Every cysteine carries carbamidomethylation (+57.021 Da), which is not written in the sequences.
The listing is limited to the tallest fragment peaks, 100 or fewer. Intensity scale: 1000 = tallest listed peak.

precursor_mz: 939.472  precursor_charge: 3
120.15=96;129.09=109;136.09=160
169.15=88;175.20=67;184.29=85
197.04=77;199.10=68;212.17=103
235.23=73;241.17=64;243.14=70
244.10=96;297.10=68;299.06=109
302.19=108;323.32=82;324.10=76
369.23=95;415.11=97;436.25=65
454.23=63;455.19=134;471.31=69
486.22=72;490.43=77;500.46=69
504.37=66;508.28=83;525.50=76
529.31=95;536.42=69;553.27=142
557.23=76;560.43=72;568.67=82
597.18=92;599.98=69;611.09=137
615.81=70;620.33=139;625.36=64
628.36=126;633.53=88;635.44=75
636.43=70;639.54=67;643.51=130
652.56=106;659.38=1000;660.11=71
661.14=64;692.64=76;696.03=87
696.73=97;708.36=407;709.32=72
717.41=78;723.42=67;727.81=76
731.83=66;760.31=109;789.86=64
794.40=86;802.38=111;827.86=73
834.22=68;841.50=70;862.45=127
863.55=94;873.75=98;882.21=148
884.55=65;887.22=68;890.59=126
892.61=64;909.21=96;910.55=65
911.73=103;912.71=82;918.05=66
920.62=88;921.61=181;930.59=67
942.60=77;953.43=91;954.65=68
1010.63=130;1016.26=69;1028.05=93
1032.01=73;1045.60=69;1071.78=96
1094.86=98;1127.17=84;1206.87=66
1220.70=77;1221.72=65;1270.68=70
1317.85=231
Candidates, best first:
  FGAVATVNLATGEGLPPLGAADGALGPGS[+79.9663]R 99%
Mods: phosphorylation on S29 | Theoretical neutral mass: 2815.3906 Da | Intensity explained: 30% | Source protein: Phospholipid phosphatase-related protein type 3 (PLPPR3, Q6T4P5) | Position in protein: 653-682 | Species: Homo sapiens | Order not shown by the fragments: F1-N8, L9-T11, G12-L15, P16-A21, A24-L25, G26-S29
Labelled peaks:
175.20: y1 +R
553.27: y5
369.23: y7 2+ +AL
794.40: y8 +G
909.21: y9 +D
708.36: y15 2+
760.31: b8
1045.60: b11 +LAT
244.10: y2-H3PO4
639.54: y7-H3PO4
953.43: y11-H3PO4
1010.63: y12-H3PO4
1220.70: y14-H3PO4
659.38: y15-H3PO4 2+
529.31: b6-H2O
628.36: b7-H2O
1270.68: b14-H2O
455.19: y5-H3PO4 or y9 2+
120.15: imm. F

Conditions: The sample under study is from Homo sapiens. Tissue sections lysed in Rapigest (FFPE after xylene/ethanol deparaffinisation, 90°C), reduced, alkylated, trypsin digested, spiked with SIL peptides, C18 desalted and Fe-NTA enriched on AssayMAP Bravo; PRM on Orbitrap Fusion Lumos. Experimental condition: material: fresh frozen brain tissue; clinical group: glioblastoma multiforme. Note that the instrument was Orbitrap Fusion Lumos. Expect fragment mass errors of up to 0.5 m/z.